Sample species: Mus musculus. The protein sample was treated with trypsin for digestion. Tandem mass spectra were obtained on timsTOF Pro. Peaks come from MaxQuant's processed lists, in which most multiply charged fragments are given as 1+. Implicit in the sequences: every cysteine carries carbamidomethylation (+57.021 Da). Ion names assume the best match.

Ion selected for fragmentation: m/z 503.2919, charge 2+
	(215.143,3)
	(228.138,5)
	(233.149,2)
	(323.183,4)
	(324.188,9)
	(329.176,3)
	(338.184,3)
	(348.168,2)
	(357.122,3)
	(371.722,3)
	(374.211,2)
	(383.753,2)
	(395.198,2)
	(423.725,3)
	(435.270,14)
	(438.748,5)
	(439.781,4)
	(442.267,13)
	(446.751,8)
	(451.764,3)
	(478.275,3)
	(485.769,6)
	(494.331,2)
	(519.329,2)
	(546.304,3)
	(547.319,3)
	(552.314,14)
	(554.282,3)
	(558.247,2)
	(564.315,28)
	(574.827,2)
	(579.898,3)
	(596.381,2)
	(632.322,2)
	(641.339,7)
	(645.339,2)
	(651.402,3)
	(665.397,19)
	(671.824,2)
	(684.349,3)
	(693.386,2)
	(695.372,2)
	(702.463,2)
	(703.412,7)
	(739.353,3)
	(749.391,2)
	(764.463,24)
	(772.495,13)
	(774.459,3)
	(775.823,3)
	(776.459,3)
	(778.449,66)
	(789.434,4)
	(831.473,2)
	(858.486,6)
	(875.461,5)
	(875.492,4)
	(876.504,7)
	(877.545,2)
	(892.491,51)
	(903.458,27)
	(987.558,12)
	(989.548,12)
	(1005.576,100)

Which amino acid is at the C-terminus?
It is arginine (R).

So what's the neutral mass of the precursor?
That works out to 1004.569 Da: (m/z − 1.00728) × 2.

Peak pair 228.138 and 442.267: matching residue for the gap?
Observed 214.129, residue mass 214.132, matched to lysine (K) with hydroxyisobutyrylation.

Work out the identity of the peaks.
ion	m/z
y3 +LFR	435.27
y4 +E	564.32
y5 +K[+86.0368]	778.45
y6 +N	892.49
y6²⁺	446.75
b2 +LN	228.14
b3 +K[+86.0368]	442.27
b6 +ELF	831.47
y4-H2O	546.30
y6-NH3	875.46
b4-NH3	554.28
precursor	1005.58

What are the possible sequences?
LNK[+86.0368]ELFR (0.90)

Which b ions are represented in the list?
b2, b3 and b6.

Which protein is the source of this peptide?
E3 ubiquitin-protein ligase RNF213 (Rnf213, E9Q555), residues 5036 to 5042 (shared; other genes: 1).

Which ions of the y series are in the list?
y3, y4, y5 and y6.